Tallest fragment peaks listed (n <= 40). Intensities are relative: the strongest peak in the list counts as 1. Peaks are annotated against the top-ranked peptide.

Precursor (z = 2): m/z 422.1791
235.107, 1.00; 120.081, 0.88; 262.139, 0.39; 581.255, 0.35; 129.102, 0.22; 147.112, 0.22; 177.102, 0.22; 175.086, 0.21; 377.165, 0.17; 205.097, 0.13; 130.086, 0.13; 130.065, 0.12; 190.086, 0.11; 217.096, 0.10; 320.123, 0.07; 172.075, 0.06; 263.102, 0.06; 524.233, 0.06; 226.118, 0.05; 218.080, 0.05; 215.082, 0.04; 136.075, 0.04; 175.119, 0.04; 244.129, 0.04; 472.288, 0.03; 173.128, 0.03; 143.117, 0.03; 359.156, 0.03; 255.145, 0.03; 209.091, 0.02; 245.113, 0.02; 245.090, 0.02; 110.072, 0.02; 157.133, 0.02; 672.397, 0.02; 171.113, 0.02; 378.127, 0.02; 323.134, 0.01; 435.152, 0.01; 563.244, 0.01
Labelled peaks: immonium F 120.08; y1-H2O 129.10; y1-NH3 130.09; y1 147.11; internal FG-CO 177.10; internal FG 205.10; a2 235.11; y2-H2O 244.13; b2-H2O 245.09; y2-NH3 245.11; y2 262.14; b2 263.10; b3 320.12; y3-H2O 359.16; y3 377.17; internal FDD 378.13; internal GFDD 435.15; y4 524.23; y5-H2O 563.24; y5 581.26
Best hit: DFGFDDK
Assignment confidence: 99%
Modified residues: none; Precursor error: -1.2 ppm; Intensity explained: 79%; Stretches of unproven order: D1-F2

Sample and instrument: Conditions of this sample: material: cell pellet. Protein digestion was performed with trypsin. The measurements were made on Q Exactive.